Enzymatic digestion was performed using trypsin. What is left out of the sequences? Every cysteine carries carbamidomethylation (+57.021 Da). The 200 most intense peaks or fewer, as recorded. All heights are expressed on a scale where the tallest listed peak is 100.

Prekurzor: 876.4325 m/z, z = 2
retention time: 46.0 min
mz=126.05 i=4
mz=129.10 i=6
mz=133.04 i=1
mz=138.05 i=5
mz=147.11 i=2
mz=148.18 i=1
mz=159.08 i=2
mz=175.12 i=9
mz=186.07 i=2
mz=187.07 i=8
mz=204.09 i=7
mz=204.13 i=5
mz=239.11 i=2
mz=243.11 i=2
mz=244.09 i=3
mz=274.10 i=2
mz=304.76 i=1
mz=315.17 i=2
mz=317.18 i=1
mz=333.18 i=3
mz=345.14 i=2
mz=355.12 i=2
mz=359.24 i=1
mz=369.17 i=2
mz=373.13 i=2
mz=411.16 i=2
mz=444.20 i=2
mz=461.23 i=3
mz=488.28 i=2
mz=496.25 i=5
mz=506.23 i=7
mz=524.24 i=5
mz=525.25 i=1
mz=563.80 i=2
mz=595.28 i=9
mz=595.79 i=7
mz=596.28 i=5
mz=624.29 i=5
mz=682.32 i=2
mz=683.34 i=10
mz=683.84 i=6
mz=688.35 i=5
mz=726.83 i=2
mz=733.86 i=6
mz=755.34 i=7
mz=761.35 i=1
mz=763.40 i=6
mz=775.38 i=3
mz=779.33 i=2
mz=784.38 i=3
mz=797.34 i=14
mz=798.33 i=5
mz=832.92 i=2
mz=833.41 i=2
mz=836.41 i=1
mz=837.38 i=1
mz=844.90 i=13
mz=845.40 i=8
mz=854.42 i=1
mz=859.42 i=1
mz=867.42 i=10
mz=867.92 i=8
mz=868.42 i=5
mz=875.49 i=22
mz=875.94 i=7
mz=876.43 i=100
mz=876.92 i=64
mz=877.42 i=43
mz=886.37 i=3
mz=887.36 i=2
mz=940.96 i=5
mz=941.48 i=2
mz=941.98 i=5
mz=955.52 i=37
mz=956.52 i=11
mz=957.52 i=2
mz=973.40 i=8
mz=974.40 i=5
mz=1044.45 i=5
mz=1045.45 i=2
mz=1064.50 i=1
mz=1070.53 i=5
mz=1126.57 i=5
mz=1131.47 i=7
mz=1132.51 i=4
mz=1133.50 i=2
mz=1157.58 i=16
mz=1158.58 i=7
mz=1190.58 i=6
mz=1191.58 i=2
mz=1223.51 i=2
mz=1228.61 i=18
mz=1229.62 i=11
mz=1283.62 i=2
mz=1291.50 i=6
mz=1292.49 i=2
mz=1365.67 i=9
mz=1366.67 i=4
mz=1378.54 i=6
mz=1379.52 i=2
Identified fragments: y1 at 175.12 | y3 at 359.24 | y4 at 488.28 | y6 at 688.35 | y9 at 955.52 | y10 at 1070.53 | y11 at 1157.58 | y12 at 1228.61 | y13 at 1365.67 | y13²⁺ at 683.34 | y14²⁺ at 733.86 | y15²⁺ at 784.38 | y16²⁺ at 832.92 | b5 at 524.24 | b6 at 595.28 | b7 at 682.32 | b8 at 797.34 | b11 at 1064.50 | y15-H2O²⁺ at 775.38 | b4-H2O at 369.17 | b5-H2O at 506.23 | b8-H2O at 779.33 | a5 at 496.25 | p-H2O²⁺ at 867.42 | p²⁺ at 876.43 | internal AS at 159.08 | internal TH at 239.11 | internal ASD at 274.10 | b5 iso1 at 525.25 | b6 iso1 at 596.28 | y13²⁺ iso1 at 683.84 | y16²⁺ iso1 at 833.41 | p-H2O²⁺ iso1 at 867.92 | p-H2O²⁺ iso2 at 868.42 | p²⁺ iso1 at 876.92 | p²⁺ iso2 at 877.42 | y9 iso1 at 956.52 | y9 iso2 at 957.52 | y11 iso1 at 1158.58 | y12 iso1 at 1229.62 | y13 iso1 at 1366.67
Putative peptide: SPTTHASDPAVAEELAR (prob. 0.99)
Chemical formula: C73H118N22O28 | Theoretical neutral mass: 1750.8486 Da | Precursor error: +1.1 ppm | Intensity explained: 66% | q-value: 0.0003 | Measured neutral mass: 1750.850 Da | Residues the ladder does not order: P9-V11, A12-E13, L15-A16
Probably co-isolated: ADGESCSASMMYQEGK/2 at m/z 875.84, with y1 at 147.11 | b2 at 187.07 | y2 at 204.13 | b3 at 244.09 | y3 at 333.18 | b4 at 373.13 | y4 at 461.23 | y5 at 624.29 | y6 at 755.34 | y8 at 973.40 | y9 at 1044.45 | y10 at 1131.47 | y11 at 1291.50 | y12 at 1378.54